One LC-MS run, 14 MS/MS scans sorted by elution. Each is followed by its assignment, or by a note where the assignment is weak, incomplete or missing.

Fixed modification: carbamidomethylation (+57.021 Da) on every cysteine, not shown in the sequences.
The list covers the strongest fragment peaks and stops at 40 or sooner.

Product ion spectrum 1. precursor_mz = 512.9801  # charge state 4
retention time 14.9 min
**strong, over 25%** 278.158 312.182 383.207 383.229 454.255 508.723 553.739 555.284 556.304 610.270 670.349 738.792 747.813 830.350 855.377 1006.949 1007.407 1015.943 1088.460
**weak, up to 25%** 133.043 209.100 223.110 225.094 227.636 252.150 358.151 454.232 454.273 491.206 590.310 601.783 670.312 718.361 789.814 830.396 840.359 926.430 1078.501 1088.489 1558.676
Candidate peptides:
- EHSHHSYEVLCDTAAHR (near certain)
Assigned peaks:
y2: 312.182
y4: 454.255
y5^2: 278.158
y7: 830.350
y13: 1558.676
b4: 491.206
b6^2: 358.151
b8: 1007.407
b9^2: 553.739
b10^2: 610.270
b12^2: 747.813
y8-NH3: 926.430
b9-H2O: 1088.460
b12-H2O^2: 738.792
parent-NH3^4: 508.723
immonium C(cam): 133.043

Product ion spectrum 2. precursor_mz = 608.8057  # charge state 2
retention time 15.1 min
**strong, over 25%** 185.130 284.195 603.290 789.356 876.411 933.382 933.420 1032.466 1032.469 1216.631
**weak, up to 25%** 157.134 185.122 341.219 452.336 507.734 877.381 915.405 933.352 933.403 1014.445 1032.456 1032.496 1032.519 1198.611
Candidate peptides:
- ALVGSGEPTEEK (very likely)
Assigned peaks:
y5: 603.290
y7: 789.356
y8: 876.411
y9: 933.420
y10: 1032.496
b2: 185.130
b3: 284.195
b4: 341.219
y9-H2O: 915.405
y10-H2O^2: 507.734
a2: 157.134

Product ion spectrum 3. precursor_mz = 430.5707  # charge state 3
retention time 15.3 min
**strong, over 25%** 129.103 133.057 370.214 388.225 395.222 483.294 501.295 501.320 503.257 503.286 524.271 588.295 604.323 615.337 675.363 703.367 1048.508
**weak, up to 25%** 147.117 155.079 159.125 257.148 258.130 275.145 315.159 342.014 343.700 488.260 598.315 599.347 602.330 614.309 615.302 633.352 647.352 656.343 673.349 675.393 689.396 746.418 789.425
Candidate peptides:
- KTASINATDLQK (very likely)
Assigned peaks:
y4: 503.286
y5: 604.323
y6: 675.363
y7: 789.425
b4: 388.225
b5: 501.295
b6: 615.337
b7^2: 343.700
y1-H2O: 129.103
b4-H2O: 370.214
b5-H2O: 483.294
b6-NH3: 598.315

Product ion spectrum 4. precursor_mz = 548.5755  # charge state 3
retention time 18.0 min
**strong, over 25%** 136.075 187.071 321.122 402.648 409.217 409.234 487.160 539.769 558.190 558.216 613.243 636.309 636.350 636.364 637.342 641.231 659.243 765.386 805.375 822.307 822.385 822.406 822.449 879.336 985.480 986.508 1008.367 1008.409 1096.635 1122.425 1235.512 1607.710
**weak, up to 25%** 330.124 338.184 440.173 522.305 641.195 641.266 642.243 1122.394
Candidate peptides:
- HSDM(+15.99)ATYGENLAYR (near certain)
Assigned peaks:
y2: 338.184
y3: 409.217
y4: 522.305
y5: 636.350
y6: 765.386
y7: 822.406
y8: 985.480
b4: 487.160
b5: 558.190
b6: 659.243
b6^2: 330.124
b7: 822.307
b8: 879.336
b8^2: 440.173
b9: 1008.367
b10: 1122.425
b11: 1235.512
y7-NH3: 805.375
b6-H2O: 641.231
b6-H2O^2: 321.122
b7-H2O^2: 402.648
internal-GE: 187.071
immonium Y: 136.075

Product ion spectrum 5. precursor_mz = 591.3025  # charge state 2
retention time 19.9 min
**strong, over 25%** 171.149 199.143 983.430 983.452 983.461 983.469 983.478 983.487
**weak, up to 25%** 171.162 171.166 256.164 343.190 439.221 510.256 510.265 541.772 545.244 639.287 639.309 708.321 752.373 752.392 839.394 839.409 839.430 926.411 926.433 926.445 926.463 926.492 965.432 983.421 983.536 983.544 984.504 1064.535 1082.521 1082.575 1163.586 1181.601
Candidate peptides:
- VVGSSLEAYEK (near certain)
Assigned peaks:
y3: 439.221
y4: 510.256
y5: 639.309
y6: 752.373
y7: 839.409
y8: 926.445
y9: 983.469
y10: 1082.521
y10^2: 541.772
b2: 199.143
b3: 256.164
y10-H2O: 1064.535
a2: 171.149
parent: 1181.601

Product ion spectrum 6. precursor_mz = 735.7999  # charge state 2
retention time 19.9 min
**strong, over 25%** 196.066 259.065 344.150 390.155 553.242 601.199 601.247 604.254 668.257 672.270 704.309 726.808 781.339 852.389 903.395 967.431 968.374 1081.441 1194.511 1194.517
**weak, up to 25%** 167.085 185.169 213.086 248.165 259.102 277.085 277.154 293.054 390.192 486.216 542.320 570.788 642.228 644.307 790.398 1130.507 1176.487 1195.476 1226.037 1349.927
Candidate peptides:
- EM(+15.99)LNDALDM(+15.99)CAR (very likely)
Assigned peaks:
y5: 668.257
y6: 781.339
y9: 1081.441
y10: 1194.517
b2: 277.085
y5-CH4SO: 604.254
y8-CH4SO: 903.395
b2-CH4SO: 213.086
b6-H2O: 672.270
parent-H2O^2: 726.808

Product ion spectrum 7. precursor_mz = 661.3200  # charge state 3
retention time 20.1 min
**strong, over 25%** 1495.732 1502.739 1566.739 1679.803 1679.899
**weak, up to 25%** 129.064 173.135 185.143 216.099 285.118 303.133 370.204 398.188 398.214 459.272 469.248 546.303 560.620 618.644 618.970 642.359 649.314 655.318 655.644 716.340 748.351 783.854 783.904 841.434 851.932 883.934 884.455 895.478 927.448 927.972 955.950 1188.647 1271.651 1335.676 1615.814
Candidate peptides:
- AGSSIACM(+15.99)SINRPDLVM(+15.99)K (very likely)
Assigned peaks:
y10: 1188.647
y11: 1335.676
y12: 1495.732
y12^2: 748.351
y13: 1566.739
y14: 1679.803
y15^2: 883.934
y16^2: 927.448
y17^2: 955.950
b2: 129.064
b3: 216.099
b4: 303.133
y13-CH4SO: 1502.739
y15-CH4SO^2: 851.932
b4-H2O: 285.118
b6-H2O: 469.248
parent-H2O^3: 655.318
parent-NH3^3: 655.644

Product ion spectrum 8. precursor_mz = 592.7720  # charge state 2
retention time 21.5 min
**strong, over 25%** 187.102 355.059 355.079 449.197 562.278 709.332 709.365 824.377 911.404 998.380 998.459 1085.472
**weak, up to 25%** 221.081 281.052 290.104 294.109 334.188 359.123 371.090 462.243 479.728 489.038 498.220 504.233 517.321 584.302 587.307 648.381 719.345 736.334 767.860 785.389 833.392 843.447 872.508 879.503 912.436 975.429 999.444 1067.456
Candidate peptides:
- VSSSDFLGGCR (near certain)
Assigned peaks:
y4: 449.197
y5: 562.278
y6: 709.332
y7: 824.377
y8: 911.404
y10: 1085.472
y10-H2O: 1067.456

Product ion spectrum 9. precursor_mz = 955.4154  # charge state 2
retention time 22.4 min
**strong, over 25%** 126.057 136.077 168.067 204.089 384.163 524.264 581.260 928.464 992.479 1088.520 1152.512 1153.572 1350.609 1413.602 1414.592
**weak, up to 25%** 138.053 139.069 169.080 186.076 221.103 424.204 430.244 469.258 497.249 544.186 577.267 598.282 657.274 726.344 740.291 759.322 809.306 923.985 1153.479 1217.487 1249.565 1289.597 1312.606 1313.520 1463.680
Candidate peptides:
- YGYITCCPSNLGTTM(+15.99)R (very likely)
Assigned peaks:
y5: 581.260
y9: 992.479
y10: 1152.512
y12: 1413.602
b3: 384.163
b4: 497.249
b5: 598.282
y10-CH4SO: 1088.520
immonium Y: 136.077

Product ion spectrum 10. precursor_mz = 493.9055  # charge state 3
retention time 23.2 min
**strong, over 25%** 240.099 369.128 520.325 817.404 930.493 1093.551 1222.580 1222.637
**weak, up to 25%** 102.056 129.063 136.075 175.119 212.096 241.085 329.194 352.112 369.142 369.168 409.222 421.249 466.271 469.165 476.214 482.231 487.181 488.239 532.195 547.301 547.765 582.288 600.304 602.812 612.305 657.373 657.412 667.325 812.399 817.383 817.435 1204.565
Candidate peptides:
- EQEYICHVFVR (near certain)
Assigned peaks:
y1: 175.119
y3: 421.249
y4: 520.325
y5: 657.373
y5^2: 329.194
y6: 817.404
y7: 930.493
y8: 1093.551
y9: 1222.580
y9-H2O: 1204.565
y9-H2O^2: 602.812
y10-NH3^2: 667.325
b2-H2O: 240.099
b2-NH3: 241.085
b3-H2O: 369.142
b4-H2O: 532.195
a1: 102.056
parent-NH3^3: 488.239
immonium Y: 136.075

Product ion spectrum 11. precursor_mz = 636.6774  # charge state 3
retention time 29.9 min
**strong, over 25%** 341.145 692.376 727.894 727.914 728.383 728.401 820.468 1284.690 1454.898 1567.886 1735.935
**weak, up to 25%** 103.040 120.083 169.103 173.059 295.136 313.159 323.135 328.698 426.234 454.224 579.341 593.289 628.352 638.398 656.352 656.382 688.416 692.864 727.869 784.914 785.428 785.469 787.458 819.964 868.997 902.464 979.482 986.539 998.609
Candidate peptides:
- DGPAIAVVSVVEDPDLRR (very likely)
Assigned peaks:
y5: 656.382
y5^2: 328.698
y11: 1284.690
y12^2: 692.376
y13^2: 727.894
y14: 1567.886
y15^2: 819.964
y16: 1735.935
b2: 173.059
b4: 341.145
b5: 454.224
b4-H2O: 323.135
a5: 426.234
y13^2 iso1: 728.401

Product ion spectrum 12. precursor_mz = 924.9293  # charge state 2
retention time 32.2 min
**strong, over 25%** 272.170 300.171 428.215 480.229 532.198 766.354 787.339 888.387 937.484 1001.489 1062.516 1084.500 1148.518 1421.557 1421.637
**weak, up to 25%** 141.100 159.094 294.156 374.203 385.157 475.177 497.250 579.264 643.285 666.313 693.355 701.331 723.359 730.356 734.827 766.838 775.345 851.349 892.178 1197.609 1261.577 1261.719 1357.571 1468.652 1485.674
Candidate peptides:
- LWQCIM(+15.99)LTGSYWM(+15.99)K (near certain)
Assigned peaks:
y3: 480.229
y4: 643.285
y6: 787.339
y7: 888.387
y8: 1001.489
y9: 1148.518
y10: 1261.577
y11: 1421.637
y12^2: 775.345
b2: 300.171
b5: 701.331
b8: 1062.516
y8-CH4SO: 937.484
y12-H2O^2: 766.354
y12-NH3^2: 766.838
internal-WQC: 475.177
immonium W: 159.094

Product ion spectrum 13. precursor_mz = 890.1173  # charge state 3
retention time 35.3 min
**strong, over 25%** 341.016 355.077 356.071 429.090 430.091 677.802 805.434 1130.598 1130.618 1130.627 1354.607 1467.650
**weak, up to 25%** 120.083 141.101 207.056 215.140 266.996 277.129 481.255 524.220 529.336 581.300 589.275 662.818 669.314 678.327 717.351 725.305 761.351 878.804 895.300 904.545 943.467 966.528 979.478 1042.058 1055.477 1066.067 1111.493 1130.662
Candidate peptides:
- AFQLEQNHSPSDIAPEVFEQIIR (toss-up)
Assigned peaks:
y4: 529.336
y9: 1130.618
b6: 717.351
b9: 1055.477
b12: 1354.607
b12^2: 677.802
b13: 1467.650
b14-NH3^2: 761.351
immonium F: 120.083

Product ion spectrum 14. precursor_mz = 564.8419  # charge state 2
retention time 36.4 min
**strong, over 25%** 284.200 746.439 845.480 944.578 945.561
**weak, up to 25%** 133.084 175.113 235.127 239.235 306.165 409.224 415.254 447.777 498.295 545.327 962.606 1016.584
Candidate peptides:
- LAVVDLLVMR (very likely)
Assigned peaks:
y2: 306.165
y6: 746.439
y7: 845.480
y8: 944.578
b3: 284.200
b5: 498.295

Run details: The sample derives from Opisthorchis viverrini. 15k EVs trypsin-shaved for surface peptides; sonicated to release cargo; pellet solubilised in Triton X-100/SDS for membrane proteins; SDS-PAGE in-gel digestion; Zip-Tip desalting; nanoLC C18 3-40% acetonitrile gradient; TripleTOF 6600 positive-mode IDA. Conditions of this sample: material: extracellular vesicles pelleting at 15,000 g (microvesicles); extract: EV cargo (luminal) proteins. The sample was digested using trypsin. Data were collected on TripleTOF 6600.